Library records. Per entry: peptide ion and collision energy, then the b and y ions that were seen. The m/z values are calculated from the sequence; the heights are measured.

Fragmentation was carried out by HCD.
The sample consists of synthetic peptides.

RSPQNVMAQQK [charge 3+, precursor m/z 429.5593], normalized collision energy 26
{147.113, 3} "y1"|{171.100, 1} "b3++"|{235.130, 12} "b4++"|{237.637, 1} "y4++"|{244.140, 12} "b2"
{275.171, 11} "y2"|{292.151, 17} "b5++"|{303.157, 5} "y5++"|{341.193, 1} "b3"|{341.685, 5} "b6++"
{352.692, 1} "y6++"|{403.230, 6} "y3"|{469.252, 40} "b4"|{474.267, 55} "y4"|{583.295, 97} "b5"
{605.308, 100} "y5"|{682.363, 17} "b6"|{704.376, 11} "y6"|{813.404, 1} "b7"|{818.419, 8} "y7"

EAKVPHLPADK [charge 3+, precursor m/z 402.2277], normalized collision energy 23
{147.113, 10} "y1"|{201.087, 1} "b2"|{215.618, 7} "y4++"|{262.140, 8} "y2"|{272.160, 7} "y5++"
{331.685, 19} "b6++"|{333.177, 4} "y3"|{340.690, 2} "y6++"|{388.227, 8} "b7++"|{389.216, 10} "y7++"
{428.250, 2} "b4"|{430.230, 100} "y4"|{438.751, 5} "y8++"|{502.798, 7} "y9++"|{525.303, 3} "b5"
{529.785, 11} "b10++"|{538.317, 3} "y10++"|{543.314, 20} "y5"|{662.362, 9} "b6"|{680.373, 1} "y6"
{775.446, 1} "b7"|{777.425, 3} "y7"

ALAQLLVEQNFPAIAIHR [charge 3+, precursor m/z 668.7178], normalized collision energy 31
{175.119, 19} "y1"|{185.128, 39} "b2"|{256.166, 10} "b3"|{312.178, 12} "y2"|{384.224, 16} "b4"
{389.240, 24} "y7++"|{425.262, 10} "y3"|{462.774, 5} "y8++"|{496.299, 26} "y4"|{497.308, 16} "b5"
{610.392, 14} "b6"|{648.346, 13} "y11++"|{680.420, 9} "y6"|{697.881, 16} "y12++"|{709.461, 8} "b7"
{754.423, 27} "y13++"|{777.473, 100} "y7"|{810.965, 21} "y14++"|{910.513, 17} "y16++"|{924.541, 24} "y8"
{1038.584, 16} "y9"|{1080.605, 7} "b10"|{1166.643, 6} "y10"|{1295.686, 7} "y11"

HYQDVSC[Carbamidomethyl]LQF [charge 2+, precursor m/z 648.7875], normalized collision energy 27
{166.086, 39} "y1"|{294.145, 26} "y2"|{301.130, 7} "b2"|{322.145, 26} "b5++"|{365.661, 7} "b6++"
{407.229, 4} "y3"|{429.188, 4} "b3"|{445.677, 5} "b7++"|{502.219, 3} "b8++"|{544.215, 21} "b4"
{643.283, 56} "b5"|{730.315, 27} "b6"|{890.346, 100} "b7"|{1003.430, 66} "b8"|{1131.489, 19} "b9"